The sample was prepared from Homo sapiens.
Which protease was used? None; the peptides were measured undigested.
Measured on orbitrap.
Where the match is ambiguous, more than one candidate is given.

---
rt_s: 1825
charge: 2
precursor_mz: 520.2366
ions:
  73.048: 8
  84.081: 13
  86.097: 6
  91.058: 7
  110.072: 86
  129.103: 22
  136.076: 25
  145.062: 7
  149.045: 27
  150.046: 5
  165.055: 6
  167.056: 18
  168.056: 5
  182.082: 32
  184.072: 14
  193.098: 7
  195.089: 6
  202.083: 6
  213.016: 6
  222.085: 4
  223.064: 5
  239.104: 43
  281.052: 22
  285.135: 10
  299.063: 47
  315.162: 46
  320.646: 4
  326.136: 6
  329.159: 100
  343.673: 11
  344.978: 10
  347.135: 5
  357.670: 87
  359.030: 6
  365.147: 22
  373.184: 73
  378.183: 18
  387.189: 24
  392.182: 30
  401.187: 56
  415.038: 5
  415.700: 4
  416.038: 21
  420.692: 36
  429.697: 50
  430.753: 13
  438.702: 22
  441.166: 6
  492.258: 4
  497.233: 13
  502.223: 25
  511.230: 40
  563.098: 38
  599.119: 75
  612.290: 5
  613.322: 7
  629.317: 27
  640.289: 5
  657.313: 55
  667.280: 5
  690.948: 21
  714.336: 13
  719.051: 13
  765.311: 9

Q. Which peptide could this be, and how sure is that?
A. RTDFHGSGY (99%)

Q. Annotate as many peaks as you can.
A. [(110.072, "immonium H"), (136.076, "immonium Y"), (145.062, "GS internal"), (182.082, "y1"), (184.072, "GSG-H2O internal"), (195.089, "HG internal"), (202.083, "GSG internal"), (239.104, "y2"), (285.135, "FH internal"), (320.646, "b5-NH3++"), (326.136, "y3"), (329.159, "b5++"), (357.670, "b6++"), (365.147, "y4-H2O"), (373.184, "b3"), (392.182, "b7-H2O++"), (401.187, "b7++"), (420.692, "b8-H2O++"), (429.697, "b8++"), (511.230, "precursor-H2O++"), (629.317, "a5"), (640.289, "b5-NH3"), (657.313, "b5"), (667.280, "y6"), (714.336, "b6")]

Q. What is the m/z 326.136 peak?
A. At m/z 326.136: y3, corresponding to the last 3 residues (SGY), charge 1+.